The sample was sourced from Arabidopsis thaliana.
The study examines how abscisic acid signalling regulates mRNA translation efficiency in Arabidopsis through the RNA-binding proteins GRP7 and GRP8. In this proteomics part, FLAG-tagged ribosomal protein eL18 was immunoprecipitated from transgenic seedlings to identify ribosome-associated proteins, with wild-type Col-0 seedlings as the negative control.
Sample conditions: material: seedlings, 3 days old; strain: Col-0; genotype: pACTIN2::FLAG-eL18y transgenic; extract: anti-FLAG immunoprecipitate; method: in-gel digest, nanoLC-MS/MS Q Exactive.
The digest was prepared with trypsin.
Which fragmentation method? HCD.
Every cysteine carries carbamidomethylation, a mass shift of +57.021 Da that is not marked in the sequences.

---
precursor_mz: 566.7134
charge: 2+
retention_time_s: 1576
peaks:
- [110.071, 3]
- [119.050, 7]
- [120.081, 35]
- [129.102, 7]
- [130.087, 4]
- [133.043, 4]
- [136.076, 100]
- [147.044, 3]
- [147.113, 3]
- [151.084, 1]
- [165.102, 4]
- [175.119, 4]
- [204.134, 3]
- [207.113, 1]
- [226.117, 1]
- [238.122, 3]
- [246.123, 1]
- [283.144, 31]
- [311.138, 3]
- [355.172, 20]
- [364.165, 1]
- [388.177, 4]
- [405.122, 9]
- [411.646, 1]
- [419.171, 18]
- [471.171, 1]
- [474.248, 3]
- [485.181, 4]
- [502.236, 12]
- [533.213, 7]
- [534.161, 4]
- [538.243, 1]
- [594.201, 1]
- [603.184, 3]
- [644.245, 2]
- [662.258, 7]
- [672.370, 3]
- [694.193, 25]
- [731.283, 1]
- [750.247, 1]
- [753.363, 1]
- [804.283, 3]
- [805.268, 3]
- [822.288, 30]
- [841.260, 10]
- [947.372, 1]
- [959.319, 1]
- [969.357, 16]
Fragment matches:
y1: 147.113
y2: 204.134
y3: 364.165
y5: 662.258
y6: 822.288
y6(2+): 411.646
y7: 969.357
y7(2+): 485.181
b2: 311.138
b3: 471.171
y1-H2O: 129.102
y1-NH3: 130.087
y5-H2O: 644.245
y6-H2O: 804.283
y6-NH3: 805.268
a2: 283.144
imm F: 120.081
imm C(cam): 133.043
imm Y: 136.076
Candidates, best first:
* YFCEFCGK plus a sodium ion in place of a proton (+21.982 Da), site not determined | probable